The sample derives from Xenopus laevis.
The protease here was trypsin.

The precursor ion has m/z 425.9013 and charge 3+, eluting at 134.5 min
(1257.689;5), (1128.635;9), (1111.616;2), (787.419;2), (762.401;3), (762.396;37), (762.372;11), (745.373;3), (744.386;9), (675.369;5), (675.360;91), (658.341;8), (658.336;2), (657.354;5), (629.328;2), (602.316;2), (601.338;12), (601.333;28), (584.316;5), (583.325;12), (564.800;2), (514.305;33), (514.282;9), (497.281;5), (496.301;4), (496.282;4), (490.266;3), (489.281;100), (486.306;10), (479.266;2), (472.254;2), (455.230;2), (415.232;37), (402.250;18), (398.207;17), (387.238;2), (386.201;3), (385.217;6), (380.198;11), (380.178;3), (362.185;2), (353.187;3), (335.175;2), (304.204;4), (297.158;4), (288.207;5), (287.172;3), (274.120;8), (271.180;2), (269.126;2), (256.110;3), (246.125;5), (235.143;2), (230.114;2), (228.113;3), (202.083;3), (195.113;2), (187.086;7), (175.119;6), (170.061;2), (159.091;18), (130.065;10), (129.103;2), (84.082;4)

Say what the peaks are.
84.08: imm K-17; 159.09: imm W; 175.12: y1; 202.08: internal-SN; 230.11: internal-TQ; 246.13: internal-SW-28; 256.11: internal-SW-18; 271.18: y2-17; 274.12: internal-SW; 287.17: b3; 288.21: y2; 385.22: y3-17; 386.20: internal-GTQV; 387.24: a4; 398.21: b4-17; 402.25: y3; 415.23: b4; 472.25: y4-17; 486.31: a5; 489.28: y4; 496.28: b5-18; 497.28: b5-17; 514.31: b5; 583.33: b6-18; 584.32: b6-17; 601.33: b6; 657.35: y5-18; 658.34: y5-17; 675.36: y5; 744.39: y6-18; 745.37: y6-17; 762.40: y6; 787.42: b7

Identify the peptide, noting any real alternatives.
KGTQVSWSNLR (confidence 0.99)

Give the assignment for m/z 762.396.
Identity of m/z 762.396: y6 - the last 6 residues (SWSNLR), charge 1+.